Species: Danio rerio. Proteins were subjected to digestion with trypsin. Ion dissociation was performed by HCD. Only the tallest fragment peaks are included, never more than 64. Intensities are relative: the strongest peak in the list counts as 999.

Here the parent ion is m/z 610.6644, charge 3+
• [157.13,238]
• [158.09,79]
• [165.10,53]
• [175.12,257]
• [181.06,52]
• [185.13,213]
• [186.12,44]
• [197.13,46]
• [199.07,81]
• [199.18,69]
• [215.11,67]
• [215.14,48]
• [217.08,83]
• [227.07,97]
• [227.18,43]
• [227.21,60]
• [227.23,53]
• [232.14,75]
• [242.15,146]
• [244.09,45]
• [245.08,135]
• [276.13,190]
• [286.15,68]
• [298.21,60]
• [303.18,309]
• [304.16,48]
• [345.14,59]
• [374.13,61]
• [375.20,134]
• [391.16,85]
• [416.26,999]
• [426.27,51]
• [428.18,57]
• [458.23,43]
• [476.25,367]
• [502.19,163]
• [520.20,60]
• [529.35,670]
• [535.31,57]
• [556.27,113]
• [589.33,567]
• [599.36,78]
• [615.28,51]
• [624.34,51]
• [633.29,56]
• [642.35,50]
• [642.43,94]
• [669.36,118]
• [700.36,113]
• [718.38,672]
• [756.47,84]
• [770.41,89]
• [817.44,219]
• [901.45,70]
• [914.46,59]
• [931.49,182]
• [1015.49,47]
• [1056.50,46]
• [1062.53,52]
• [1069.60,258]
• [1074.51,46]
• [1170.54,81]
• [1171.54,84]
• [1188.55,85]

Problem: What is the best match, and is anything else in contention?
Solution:
  EDFQIKPTDNLILAGR - 99%

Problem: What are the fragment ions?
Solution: 175.12 = y1, 232.14 = y2, 303.18 = y3, 416.26 = y4, 529.35 = y5, 642.43 = y6, 756.47 = y7, 1069.60 = y10, 535.31 = y10^2, 599.36 = y11^2, 245.08 = b2, 520.20 = b4, 633.29 = b5, 1074.51 = b9, 1188.55 = b10, 158.09 = y1-NH3, 215.11 = y2-NH3, 286.15 = y3-NH3, 227.07 = b2-H2O, 374.13 = b3-H2O, 502.19 = b4-H2O, 615.28 = b5-H2O, 1056.50 = b9-H2O, 1170.54 = b10-H2O, 1171.54 = b10-NH3, 217.08 = a2, 199.18 = LI-CO internal, 227.18 = LI internal, 242.15 = QI internal, 276.13 = FQ internal, 391.16 = DFQ internal, 428.18 = PTDN internal
Another precursor seems to contribute: ALLQTDQMNVELTAER/3 at m/z 611.31, with 185.13 = b2, 298.21 = b3, 304.16 = y2, 375.20 = y3, 426.27 = b4, 476.25 = y4, 589.33 = y5, 642.35 = b6, 718.38 = y6, 770.41 = b7, 817.44 = y7, 901.45 = b8, 931.49 = y8, 1015.49 = b9, 1062.53 = y9